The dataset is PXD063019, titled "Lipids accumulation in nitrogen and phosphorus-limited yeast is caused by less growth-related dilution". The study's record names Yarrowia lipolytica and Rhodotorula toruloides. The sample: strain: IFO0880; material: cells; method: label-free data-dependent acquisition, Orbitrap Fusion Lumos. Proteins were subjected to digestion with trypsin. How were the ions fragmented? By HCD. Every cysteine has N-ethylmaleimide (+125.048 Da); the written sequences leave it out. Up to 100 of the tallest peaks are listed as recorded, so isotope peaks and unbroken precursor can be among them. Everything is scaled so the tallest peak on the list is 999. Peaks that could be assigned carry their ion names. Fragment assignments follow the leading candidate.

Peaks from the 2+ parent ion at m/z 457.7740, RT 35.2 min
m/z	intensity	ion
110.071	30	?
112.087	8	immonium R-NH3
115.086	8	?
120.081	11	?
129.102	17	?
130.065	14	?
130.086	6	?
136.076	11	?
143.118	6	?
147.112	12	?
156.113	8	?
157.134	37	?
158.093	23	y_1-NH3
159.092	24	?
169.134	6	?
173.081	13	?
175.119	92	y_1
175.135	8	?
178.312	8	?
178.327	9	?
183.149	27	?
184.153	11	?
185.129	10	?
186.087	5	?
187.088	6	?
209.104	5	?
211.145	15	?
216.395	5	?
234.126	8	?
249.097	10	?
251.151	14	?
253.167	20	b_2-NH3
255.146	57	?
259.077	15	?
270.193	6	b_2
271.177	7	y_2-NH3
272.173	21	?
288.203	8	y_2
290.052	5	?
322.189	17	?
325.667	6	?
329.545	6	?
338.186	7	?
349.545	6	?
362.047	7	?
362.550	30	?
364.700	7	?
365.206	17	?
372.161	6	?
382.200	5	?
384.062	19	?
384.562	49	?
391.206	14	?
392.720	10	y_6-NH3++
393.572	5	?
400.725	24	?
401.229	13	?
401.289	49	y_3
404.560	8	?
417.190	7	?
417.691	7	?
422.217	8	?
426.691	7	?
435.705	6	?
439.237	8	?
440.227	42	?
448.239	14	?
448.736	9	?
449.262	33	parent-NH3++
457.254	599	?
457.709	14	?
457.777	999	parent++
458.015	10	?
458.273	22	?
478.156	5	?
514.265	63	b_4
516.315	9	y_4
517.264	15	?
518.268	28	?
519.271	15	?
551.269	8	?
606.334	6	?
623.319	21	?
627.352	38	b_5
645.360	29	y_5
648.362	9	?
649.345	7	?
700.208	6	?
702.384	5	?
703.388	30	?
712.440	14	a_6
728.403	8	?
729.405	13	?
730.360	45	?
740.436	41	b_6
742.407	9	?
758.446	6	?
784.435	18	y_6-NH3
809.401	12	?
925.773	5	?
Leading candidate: IREDLLR (probable)
Chemical formula: C39H71N13O12 | Mass error: -1.2 ppm | Share of listed intensity explained: 46% | Cleavages seen: 5 of 6 | Residues whose order the peaks leave open: I1-R2